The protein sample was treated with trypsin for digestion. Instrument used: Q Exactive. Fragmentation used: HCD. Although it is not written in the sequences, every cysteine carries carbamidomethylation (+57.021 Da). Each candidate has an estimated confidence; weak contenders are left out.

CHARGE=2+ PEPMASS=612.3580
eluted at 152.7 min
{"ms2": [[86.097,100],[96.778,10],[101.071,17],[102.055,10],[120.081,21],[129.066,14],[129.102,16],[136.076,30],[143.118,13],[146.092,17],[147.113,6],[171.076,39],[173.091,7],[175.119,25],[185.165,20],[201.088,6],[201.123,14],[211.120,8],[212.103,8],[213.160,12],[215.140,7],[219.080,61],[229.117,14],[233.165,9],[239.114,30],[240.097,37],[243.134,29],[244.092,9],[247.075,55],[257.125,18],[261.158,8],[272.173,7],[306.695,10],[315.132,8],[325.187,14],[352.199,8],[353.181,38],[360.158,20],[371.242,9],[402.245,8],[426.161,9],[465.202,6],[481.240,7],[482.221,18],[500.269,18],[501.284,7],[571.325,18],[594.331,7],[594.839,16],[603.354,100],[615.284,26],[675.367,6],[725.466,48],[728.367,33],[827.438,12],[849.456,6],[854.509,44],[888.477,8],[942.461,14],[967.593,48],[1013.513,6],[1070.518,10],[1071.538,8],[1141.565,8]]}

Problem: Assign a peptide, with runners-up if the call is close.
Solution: QQLELPIQVR
Chance of being right: 99%

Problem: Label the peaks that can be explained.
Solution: {"immonium L/I": 86.097, "a1": 101.071, "immonium E": 102.055, "y1": 175.119, "internal LE-CO": 215.140, "b2-H2O": 239.114, "b2-NH3": 240.097, "internal LE": 243.134, "b2": 257.125, "y5++": 306.695, "b3-H2O": 352.199, "b3-NH3": 353.181, "y3": 402.245, "b4-H2O": 481.240, "b4-NH3": 482.221, "p-H2O++": 603.354, "y6": 725.466, "y7": 854.509, "y8": 967.593}

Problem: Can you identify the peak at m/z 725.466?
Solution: Ion y6 is the peak at m/z 725.466: the last 6 residues (LPIQVR), charge 1+.

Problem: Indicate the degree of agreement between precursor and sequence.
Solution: Taking 612.3590 as the calculated m/z, the error equals -1.6 ppm.

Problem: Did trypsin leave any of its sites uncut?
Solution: Missed cleavages: none.

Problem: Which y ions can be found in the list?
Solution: y1, y3, y5, y6, y7 and y8.